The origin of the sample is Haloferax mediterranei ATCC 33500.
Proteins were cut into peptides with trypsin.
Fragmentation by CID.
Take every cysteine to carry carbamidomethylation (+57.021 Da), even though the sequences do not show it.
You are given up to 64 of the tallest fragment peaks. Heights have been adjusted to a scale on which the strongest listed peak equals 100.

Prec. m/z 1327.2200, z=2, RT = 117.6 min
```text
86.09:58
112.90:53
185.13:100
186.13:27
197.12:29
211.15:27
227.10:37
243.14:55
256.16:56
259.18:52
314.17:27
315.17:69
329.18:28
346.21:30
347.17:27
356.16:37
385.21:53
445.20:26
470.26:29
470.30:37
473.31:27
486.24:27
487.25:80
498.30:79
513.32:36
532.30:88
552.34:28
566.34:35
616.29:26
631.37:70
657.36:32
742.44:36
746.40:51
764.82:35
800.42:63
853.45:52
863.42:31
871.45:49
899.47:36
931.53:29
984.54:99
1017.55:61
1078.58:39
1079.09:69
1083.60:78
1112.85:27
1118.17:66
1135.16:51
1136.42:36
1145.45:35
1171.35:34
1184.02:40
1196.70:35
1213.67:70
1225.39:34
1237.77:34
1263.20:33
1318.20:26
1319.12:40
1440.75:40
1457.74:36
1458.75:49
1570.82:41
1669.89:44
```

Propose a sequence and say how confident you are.
ALALEPEFIVLDEPVSALDVSVQAK
ID confidence: very strong

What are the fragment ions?
346.21 y3; 532.30 y5; 631.37 y6; 746.40 y7; 1017.55 y10; 1213.67 y12; 1457.74 y14; 1570.82 y15; 1669.89 y16; 1078.58 y20^2; 185.13 b2; 256.16 b3; 498.30 b5; 871.45 b8; 984.54 b9; 1083.60 b10; 1196.70 b11; 1440.75 b13; 329.18 y3-NH3; 853.45 b8-H2O; 1318.20 precursor-H2O^2; 227.10 internal EP; 314.17 internal ALE; 473.31 internal FIVL; 487.25 internal PEFI; 86.09 immonium L/I; 1079.09 y20^2+i; 1458.75 y14+i